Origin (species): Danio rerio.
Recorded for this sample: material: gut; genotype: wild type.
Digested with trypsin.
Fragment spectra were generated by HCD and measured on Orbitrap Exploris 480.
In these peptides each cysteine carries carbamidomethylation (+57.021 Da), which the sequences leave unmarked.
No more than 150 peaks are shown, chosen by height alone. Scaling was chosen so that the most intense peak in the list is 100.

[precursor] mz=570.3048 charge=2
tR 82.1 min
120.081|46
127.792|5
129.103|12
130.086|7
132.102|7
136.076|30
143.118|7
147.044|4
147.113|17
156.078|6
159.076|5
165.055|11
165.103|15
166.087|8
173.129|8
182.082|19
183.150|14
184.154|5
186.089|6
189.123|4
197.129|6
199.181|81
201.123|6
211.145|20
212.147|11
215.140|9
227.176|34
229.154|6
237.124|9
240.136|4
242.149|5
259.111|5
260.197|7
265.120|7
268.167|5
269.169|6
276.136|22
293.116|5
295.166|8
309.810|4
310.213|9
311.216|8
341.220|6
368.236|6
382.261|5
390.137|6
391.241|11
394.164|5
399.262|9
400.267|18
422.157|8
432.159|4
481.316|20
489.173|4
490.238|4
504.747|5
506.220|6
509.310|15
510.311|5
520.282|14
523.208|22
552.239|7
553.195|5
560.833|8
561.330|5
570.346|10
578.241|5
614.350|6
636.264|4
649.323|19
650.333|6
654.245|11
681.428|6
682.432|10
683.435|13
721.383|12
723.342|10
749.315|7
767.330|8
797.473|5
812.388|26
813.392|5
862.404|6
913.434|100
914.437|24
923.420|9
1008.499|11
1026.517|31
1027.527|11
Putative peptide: ILTYEEMIK 0.99
Mods: none | Chemical formula: C52H86N10O16S | Calculated monoisotopic mass: 1138.5944 Da | Neutral mass: 1138.595 Da | Cleavage: one end was not made by the enzyme | Order taken from the database: none
Peak annotations: 913.43 is y7+ | 199.18 is a2+ | 227.18 is b2+ | 1026.52 is y8+ | 136.08 is immonium Y | 812.39 is y6+ | 914.44 is y7+ isotope | 523.21 is TYEE internal | 649.32 is y5+ | 147.11 is y1+ | 520.28 is y4+ | 129.10 is y1-H2O+ | 391.24 is y3+ | 1008.50 is y8-H2O+ | 1027.53 is y8+ isotope | 215.14 is LT internal | 310.21 is b3-H2O+ | 237.12 is TY-CO internal | 422.16 is YEE internal | 130.09 is y1-NH3+ | 265.12 is TY internal | 260.20 is y2+ | 197.13 is LT-H2O internal | 862.40 is b7-H2O+ | 553.20 is YEEM internal | 394.16 is TYE internal | 813.39 is y6+ isotope | 293.12 is YE internal